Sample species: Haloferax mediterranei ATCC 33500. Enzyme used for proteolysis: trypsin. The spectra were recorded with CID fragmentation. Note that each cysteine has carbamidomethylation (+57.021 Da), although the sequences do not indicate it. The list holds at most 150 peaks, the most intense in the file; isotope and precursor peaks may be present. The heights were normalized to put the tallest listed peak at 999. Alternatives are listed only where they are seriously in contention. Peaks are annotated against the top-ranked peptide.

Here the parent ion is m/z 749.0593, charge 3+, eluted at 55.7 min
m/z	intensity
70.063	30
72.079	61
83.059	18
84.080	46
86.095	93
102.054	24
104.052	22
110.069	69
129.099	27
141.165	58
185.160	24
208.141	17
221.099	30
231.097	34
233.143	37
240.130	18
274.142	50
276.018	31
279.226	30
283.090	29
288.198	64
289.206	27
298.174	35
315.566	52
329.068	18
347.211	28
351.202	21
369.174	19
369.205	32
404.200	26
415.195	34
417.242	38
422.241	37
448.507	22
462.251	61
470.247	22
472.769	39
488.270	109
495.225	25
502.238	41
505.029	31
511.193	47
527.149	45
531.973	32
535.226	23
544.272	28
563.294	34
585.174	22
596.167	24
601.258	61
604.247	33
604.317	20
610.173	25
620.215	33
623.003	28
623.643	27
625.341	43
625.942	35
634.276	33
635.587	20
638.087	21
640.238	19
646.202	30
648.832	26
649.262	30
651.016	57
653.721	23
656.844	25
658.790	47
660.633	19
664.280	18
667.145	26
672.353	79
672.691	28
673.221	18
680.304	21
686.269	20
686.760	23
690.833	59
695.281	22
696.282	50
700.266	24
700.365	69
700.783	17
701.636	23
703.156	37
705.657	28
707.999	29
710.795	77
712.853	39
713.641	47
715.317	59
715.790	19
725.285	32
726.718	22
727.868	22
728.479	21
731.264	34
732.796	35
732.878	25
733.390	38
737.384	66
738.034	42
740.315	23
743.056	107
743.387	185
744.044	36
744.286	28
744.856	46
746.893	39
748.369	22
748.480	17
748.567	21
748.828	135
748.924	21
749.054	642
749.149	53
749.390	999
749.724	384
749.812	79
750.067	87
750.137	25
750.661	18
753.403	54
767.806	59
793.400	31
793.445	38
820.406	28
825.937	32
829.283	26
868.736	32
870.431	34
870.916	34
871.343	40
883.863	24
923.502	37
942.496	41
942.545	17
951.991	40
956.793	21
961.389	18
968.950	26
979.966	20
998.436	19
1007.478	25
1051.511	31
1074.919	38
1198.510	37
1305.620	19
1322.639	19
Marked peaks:
  288.198 y2 +IR
  417.242 y3 +E
  488.270 y4 +A
  625.341 y5 +H
  753.403 y6 +Q
  923.502 y8 +GI
  462.251 y8^2+
  712.853 y12^2+
  825.937 y14^2+ +LL
  672.353 y17^3+ +INH
  231.097 b2 +ET
  604.317 b10^2+
  1322.639 b11 +D
  746.893 b13^2+ +GI
  942.496 y16-H2O^2+
  1305.620 b11-NH3
  870.431 b15-H2O^2+
  870.916 b15-NH3^2+
  102.054 a1
  743.056 parent-H2O^3+
  743.387 parent-NH3^3+
  749.054 parent^3+
  84.080 K-NH3 immonium
  86.095 L/I immonium
  110.069 H immonium
  672.691 y17^3+ 13C
  749.390 parent^3+ 13C
  749.724 parent^3+ 13C2
ID: ETINHLLEKEDGIQHAEIR
Probability: 0.90
Chemical formula: C96H157N29O33 | Precursor mass error: +2.8 ppm | Backbone bonds with an ion: 10 of 18 | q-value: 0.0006 | From protein: succinate dehydrogenase (sdhA, I3R8D5) | Neutral mass: 2244.156 Da | Residues whose order the peaks leave open: E1-T2, I3-H5, E8-E10, G12-I13, I18-R19